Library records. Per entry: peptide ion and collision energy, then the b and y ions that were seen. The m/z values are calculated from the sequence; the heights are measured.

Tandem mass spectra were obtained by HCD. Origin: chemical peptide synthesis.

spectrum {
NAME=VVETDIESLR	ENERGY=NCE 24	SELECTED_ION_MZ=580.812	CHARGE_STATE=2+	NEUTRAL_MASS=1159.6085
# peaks
m/z 175.119 (2) y1,
m/z 199.144 (48) b2,
m/z 288.203 (1) y2,
m/z 328.187 (11) b3,
m/z 375.235 (8) y3,
m/z 429.234 (3) b4,
m/z 481.743 (4) y8²⁺,
m/z 504.278 (14) y4,
m/z 531.277 (7) y9²⁺,
m/z 544.261 (3) b5,
m/z 617.362 (10) y5,
m/z 657.345 (2) b6,
m/z 732.389 (14) y6,
m/z 833.436 (36) y7,
m/z 962.479 (100) y8,
m/z 1061.547 (6) y9
}

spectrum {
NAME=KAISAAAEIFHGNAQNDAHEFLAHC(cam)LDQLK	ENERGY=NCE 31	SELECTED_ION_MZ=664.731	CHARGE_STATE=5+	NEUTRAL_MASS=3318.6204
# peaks
m/z 147.113 (74) y1,
m/z 200.139 (29) b2,
m/z 260.197 (37) y2,
m/z 313.223 (34) b3,
m/z 388.255 (46) y3,
m/z 457.232 (49) y7²⁺,
m/z 471.293 (14) b5,
m/z 492.750 (9) y8²⁺,
m/z 503.282 (29) y4,
m/z 504.254 (31) y12³⁺,
m/z 527.933 (37) y13³⁺,
m/z 542.330 (26) b6,
m/z 549.292 (9) y9²⁺,
m/z 570.314 (17) b11²⁺,
m/z 613.367 (20) b7,
m/z 616.366 (54) y5,
m/z 622.826 (26) y10²⁺,
m/z 655.846 (26) b13²⁺,
m/z 687.348 (40) y11²⁺,
m/z 691.365 (26) b14²⁺,
m/z 692.668 (60) b20³⁺,
m/z 727.676 (9) y19³⁺,
m/z 741.691 (29) b21³⁺,
m/z 742.409 (66) b8,
m/z 755.877 (54) y12²⁺,
m/z 773.363 (34) y20³⁺,
m/z 776.397 (100) y6,
m/z 779.385 (20) b22³⁺,
m/z 791.396 (34) y13²⁺,
m/z 803.065 (20) b23³⁺,
m/z 812.416 (17) b16²⁺,
m/z 822.385 (23) y21³⁺,
m/z 848.909 (14) y14²⁺,
m/z 855.493 (40) b9,
m/z 860.080 (17) y22³⁺,
m/z 869.929 (29) b17²⁺,
m/z 903.094 (14) y23³⁺,
m/z 905.448 (14) b18²⁺,
m/z 905.931 (40) y15²⁺,
m/z 913.456 (60) y7,
m/z 926.773 (31) y24³⁺,
m/z 950.452 (31) y25³⁺,
m/z 974.131 (29) y26³⁺,
m/z 984.493 (40) y8,
m/z 1002.562 (29) b10,
m/z 1003.142 (51) y27³⁺,
m/z 1005.479 (14) y17²⁺,
m/z 1062.500 (9) y18²⁺,
m/z 1091.011 (26) y19²⁺,
m/z 1097.577 (23) y9,
m/z 1159.540 (23) y20²⁺,
m/z 1233.074 (17) y21²⁺,
m/z 1244.646 (17) y10,
m/z 1373.688 (11) y11
}

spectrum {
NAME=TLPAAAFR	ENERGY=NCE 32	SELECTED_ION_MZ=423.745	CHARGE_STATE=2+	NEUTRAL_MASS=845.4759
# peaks
m/z 175.119 (21) y1,
m/z 215.139 (14) b2,
m/z 316.679 (56) y6²⁺,
m/z 322.187 (3) y2,
m/z 393.224 (9) y3,
m/z 464.262 (55) y4,
m/z 535.299 (71) y5,
m/z 632.352 (100) y6
}

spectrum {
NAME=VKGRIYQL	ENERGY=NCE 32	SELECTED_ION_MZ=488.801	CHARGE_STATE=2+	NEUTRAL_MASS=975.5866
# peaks
m/z 132.102 (13) y1,
m/z 228.171 (5) b2,
m/z 260.160 (4) y2,
m/z 359.224 (3) b6²⁺,
m/z 423.253 (8) b7²⁺,
m/z 439.266 (30) y7²⁺,
m/z 441.293 (5) b4,
m/z 554.377 (5) b5,
m/z 717.441 (12) b6,
m/z 749.430 (100) y6,
m/z 845.499 (10) b7,
m/z 877.525 (34) y7
}

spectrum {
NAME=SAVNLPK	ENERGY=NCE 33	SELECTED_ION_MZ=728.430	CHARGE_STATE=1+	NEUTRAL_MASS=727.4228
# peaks
m/z 147.113 (8) y1,
m/z 159.076 (13) b2,
m/z 244.166 (100) y2,
m/z 258.145 (32) b3,
m/z 357.250 (22) y3,
m/z 372.188 (80) b4,
m/z 471.293 (15) y4,
m/z 485.272 (42) b5,
m/z 570.361 (7) y5,
m/z 582.325 (2) b6
}